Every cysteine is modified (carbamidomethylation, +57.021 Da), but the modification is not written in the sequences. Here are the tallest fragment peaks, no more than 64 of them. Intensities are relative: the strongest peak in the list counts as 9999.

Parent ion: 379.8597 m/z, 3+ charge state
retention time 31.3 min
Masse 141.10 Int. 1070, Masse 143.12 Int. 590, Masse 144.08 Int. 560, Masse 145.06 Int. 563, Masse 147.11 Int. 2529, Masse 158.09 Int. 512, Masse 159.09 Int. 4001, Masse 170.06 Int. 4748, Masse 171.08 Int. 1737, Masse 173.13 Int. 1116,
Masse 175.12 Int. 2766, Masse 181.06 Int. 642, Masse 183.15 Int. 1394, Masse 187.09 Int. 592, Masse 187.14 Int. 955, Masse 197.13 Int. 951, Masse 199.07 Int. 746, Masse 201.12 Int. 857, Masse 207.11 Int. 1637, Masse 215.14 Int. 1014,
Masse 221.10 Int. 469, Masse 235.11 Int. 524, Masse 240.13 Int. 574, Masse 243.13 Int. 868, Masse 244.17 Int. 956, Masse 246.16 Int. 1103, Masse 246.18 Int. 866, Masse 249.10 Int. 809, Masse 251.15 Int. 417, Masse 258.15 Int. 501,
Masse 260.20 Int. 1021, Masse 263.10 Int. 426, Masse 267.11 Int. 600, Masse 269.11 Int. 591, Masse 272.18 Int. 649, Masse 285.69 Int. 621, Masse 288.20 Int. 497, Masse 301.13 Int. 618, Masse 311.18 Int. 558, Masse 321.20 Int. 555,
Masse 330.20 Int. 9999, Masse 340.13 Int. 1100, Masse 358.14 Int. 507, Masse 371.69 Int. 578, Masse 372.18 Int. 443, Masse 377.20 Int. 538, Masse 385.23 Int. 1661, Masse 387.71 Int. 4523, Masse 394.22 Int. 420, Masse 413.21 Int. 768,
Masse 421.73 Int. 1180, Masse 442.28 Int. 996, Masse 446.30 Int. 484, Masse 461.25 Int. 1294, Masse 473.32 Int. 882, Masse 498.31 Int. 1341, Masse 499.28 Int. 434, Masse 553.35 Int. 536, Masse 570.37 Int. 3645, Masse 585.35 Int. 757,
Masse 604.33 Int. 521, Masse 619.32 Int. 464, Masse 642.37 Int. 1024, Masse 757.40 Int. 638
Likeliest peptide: ESFDGSIRAR (99%)
PTMs: none
Monoisotopic mass: 1136.5574 Da
Error: -0.1 ppm
Matched intensity: 36%
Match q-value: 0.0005
Source protein: Nucleolin (NCL, F6X3K0)
Location: 612-621
Precursor neutral mass: 1136.557 Da
Peak identities: 158.09 is y1-NH3, 175.12 is y1, 199.07 is b2-H2O, 240.13 is internal GSI-H2O, 246.16 is y2, 258.15 is internal GSI, 321.20 is y6-H2O++, 330.20 is y6++, 385.23 is y3-NH3, 387.71 is y7++, 461.25 is y8++, 498.31 is y4-NH3, 585.35 is y5-NH3, 642.37 is y6-NH3, 757.40 is y7-NH3

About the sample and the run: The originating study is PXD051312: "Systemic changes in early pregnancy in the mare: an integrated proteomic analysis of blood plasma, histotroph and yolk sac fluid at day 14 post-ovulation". The sample derives from Equus caballus. Cleaved with trypsin. Fragmentation = HCD.